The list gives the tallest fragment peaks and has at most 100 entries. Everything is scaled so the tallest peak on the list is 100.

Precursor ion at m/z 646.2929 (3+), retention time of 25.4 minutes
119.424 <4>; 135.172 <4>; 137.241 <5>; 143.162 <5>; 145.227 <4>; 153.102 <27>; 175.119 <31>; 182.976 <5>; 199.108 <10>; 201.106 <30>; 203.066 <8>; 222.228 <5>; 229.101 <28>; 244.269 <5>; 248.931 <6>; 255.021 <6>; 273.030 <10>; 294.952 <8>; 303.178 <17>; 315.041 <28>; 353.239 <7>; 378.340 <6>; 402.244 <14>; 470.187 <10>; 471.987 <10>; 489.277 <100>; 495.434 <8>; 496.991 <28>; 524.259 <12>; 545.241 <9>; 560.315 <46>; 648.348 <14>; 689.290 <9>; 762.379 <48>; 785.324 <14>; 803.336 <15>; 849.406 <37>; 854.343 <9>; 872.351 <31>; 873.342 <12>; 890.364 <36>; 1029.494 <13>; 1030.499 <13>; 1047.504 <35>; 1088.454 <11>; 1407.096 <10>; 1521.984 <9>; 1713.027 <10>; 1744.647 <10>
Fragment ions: 175.119 = y1, 303.178 = y2, 402.244 = y3, 489.277 = y4, 560.315 = y5, 762.379 = y7, 849.406 = y8, 1047.504 = y10, 524.259 = y10²⁺, 229.101 = b2, 545.241 = b6, 689.290 = b8, 803.336 = b9, 890.364 = b10, 1088.454 = b12, 1029.494 = y10-H2O, 785.324 = b9-H2O, 872.351 = b10-H2O, 873.342 = b10-NH3, 201.106 = a2, 199.108 = int(PT), 203.066 = int(SD), 1030.499 = y10-H2O+i
Peptide matches:
- PMGTASGSNSPTSDSASVQR (near certain, 99%)
Molecular formula: C75H125N25O33S; Theoretical neutral mass: 1935.8592 Da; Bonds covered: 12 of 19; Order not fixed by the main ion series: P1-M2, G3-S6, G7-S8, P11-T12, D14-S15

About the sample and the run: Material from Homo sapiens was analysed. Fragmentation: HCD.